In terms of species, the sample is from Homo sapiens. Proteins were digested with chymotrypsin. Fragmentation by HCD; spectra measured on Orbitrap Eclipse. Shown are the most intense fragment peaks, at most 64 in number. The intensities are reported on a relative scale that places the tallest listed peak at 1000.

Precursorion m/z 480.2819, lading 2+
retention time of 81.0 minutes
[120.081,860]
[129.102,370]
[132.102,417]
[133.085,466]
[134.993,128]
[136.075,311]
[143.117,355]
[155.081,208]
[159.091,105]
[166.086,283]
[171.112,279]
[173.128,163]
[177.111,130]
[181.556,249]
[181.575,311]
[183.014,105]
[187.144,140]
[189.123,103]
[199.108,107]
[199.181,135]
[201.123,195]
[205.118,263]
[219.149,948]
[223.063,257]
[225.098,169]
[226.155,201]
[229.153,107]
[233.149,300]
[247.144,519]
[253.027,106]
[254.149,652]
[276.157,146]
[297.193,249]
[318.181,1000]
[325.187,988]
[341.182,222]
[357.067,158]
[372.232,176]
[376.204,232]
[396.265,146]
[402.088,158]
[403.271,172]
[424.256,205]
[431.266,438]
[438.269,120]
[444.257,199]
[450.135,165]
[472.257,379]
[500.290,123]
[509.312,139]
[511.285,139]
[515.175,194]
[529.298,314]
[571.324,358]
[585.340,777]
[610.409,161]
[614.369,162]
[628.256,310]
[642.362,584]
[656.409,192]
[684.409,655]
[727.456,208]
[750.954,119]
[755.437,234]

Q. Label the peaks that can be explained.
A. 205.12 y2, 276.16 y3, 529.30 y6, 247.14 b2, 318.18 b3, 431.27 b4, 585.34 b6, 684.41 b7, 511.29 y6-H2O, 219.15 a2, 403.27 a4, 656.41 a7, 254.15 internal-PGV, 325.19 internal-PGVA, 424.26 internal-PGVAV, 120.08 imm(F)

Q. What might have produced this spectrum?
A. FVALPGVAVS
Certainty: 0.98
Competing matches: nothing close